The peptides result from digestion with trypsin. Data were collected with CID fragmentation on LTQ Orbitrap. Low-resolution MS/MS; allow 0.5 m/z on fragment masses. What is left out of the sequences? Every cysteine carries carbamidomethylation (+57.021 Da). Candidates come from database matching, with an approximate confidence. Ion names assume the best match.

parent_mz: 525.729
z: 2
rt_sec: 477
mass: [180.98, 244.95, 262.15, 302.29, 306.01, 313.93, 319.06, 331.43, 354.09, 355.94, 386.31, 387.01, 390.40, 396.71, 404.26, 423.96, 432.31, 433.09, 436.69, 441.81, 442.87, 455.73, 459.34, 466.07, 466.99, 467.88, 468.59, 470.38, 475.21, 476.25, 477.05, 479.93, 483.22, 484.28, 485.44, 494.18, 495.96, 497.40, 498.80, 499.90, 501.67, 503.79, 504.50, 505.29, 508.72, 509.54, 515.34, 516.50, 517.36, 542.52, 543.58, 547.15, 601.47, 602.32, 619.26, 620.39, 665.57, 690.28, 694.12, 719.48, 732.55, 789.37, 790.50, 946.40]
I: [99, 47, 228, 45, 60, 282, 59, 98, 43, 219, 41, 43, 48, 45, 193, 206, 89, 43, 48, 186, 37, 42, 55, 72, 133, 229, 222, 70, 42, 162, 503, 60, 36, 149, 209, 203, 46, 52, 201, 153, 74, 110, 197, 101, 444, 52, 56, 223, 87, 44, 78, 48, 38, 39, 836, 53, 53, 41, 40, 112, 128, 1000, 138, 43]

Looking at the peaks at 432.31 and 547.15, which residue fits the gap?
The distance between the peaks is 114.84, which fits the residue mass of aspartate (D), 115.03.

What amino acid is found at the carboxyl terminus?
That is lysine (K).

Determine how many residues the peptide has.
Residue count: 9.

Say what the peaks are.
390.40 y3 +NEK
504.50 y4 +N
619.26 y5 +D
732.55 y6 +I
789.37 y7 +G
262.15 b2 +NM(ox)
319.06 b3 +G
432.31 b4 +I
547.15 b5 +D
602.32 y5-NH3
244.95 b2-NH3
404.26 a4
620.39 y5 iso1
790.50 y7 iso1

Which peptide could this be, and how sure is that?
- NM(ox)GIDNNEK | 0.99

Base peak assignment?
That's y7 at m/z 789.37, in other words the last 7 residues (GIDNNEK), charge 1+.

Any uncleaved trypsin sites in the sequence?
None were missed.